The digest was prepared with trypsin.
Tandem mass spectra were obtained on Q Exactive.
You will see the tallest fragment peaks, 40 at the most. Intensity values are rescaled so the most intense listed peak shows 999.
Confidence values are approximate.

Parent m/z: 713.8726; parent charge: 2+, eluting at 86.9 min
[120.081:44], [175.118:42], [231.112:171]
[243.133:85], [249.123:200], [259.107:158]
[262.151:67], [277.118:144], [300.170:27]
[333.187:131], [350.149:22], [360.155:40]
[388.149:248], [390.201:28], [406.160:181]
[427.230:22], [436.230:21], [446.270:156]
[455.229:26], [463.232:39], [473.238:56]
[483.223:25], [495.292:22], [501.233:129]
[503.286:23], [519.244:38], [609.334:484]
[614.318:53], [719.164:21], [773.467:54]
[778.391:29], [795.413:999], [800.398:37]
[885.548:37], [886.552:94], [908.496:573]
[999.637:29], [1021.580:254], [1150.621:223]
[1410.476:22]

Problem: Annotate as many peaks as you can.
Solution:
- y1, 175.118
- y2, 262.151
- y3, 333.187
- y4, 446.270
- y5, 609.334
- y6, 795.413
- y7, 908.496
- y8, 1021.580
- y9, 1150.621
- b2, 277.118
- b3, 406.160
- b4, 519.244
- y6-17, 778.391
- b2-18, 259.107
- b3-18, 388.149
- b4-18, 501.233
- b5-18, 614.318
- b6-18, 800.398
- a2, 249.123
- int(EL), 243.133
- int(LW), 300.170
- int(WY), 350.149
- int(FEL), 390.201
- int(LWY), 463.232
- int(FELL), 503.286
- immonium F, 120.081

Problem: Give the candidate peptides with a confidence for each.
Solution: EFELLWYLASR [99%]

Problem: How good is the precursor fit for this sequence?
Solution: The error is +1.0 ppm relative to the theoretical m/z of 713.8719.

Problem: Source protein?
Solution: Response regulator SaeR (saeR, Q99VR7), residues 157 to 167.

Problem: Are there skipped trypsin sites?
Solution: Zero.